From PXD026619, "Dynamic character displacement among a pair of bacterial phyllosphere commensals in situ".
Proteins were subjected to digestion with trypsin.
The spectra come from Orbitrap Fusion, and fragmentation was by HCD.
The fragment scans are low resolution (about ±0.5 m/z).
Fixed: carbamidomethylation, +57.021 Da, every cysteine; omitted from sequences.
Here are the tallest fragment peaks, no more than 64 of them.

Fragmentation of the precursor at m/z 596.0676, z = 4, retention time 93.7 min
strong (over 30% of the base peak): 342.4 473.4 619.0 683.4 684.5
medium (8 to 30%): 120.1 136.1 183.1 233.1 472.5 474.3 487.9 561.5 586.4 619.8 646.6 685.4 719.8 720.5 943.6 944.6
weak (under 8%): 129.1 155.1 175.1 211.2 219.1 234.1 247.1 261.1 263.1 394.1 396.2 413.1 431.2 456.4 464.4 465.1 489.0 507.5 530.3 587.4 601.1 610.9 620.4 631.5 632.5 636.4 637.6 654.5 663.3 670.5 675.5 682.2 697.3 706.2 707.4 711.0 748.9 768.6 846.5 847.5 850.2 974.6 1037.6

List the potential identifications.
#1 AKHGLEAGPLFDMAPYPINAIR - 0.99

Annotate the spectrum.
175.1 (y1); 473.4 (y4); 586.4 (y5); 683.4 (y6); 846.5 (y7); 943.6 (y8); 472.5 (y8²⁺); 507.5 (b5); 636.4 (b6); 974.6 (b10); 487.9 (b10²⁺); 561.5 (b11²⁺); 619.0 (b12²⁺); 719.8 (b14²⁺); 768.6 (b15²⁺); 850.2 (b16²⁺); 183.1 (b2-NH3); 342.4 (y6²⁺ or y3-NH3); 120.1 (Imm-F); 136.1 (Imm-Y); 474.3 (y4+i); 587.4 (y5+i); 847.5 (y7+i); 944.6 (y8+i)

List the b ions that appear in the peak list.
b5, b6, b10, b11, b12, b14, b15 and b16.

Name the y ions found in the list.
y1, y4, y5, y6, y7 and y8.

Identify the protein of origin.
Gfo/Idh/MocA family oxidoreductase (N4G62_00740, A0ABU5LKV7, Sphingomonas sanguinis), residues 177 to 198 (not unique: other genes encoding it, 4).